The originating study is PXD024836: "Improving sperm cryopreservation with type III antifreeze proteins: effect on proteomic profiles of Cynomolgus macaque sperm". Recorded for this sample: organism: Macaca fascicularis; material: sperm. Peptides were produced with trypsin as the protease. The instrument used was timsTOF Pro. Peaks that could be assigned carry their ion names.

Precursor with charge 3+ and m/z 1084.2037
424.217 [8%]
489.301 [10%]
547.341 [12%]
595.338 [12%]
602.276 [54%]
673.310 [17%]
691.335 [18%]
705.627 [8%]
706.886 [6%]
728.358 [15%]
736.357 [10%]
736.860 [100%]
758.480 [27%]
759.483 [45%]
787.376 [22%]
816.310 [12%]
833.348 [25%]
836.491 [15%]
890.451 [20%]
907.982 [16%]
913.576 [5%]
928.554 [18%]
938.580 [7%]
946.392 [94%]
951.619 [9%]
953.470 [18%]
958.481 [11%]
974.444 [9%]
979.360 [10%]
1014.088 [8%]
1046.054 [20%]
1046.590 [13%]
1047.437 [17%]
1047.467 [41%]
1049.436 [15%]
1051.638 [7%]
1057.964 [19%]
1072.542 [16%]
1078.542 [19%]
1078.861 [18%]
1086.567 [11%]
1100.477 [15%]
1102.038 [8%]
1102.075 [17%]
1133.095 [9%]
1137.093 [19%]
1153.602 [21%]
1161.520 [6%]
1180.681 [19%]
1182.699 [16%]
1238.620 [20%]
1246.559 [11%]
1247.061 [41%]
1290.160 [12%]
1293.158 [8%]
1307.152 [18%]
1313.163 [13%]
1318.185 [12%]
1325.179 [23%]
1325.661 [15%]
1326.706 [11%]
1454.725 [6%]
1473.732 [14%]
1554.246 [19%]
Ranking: unknown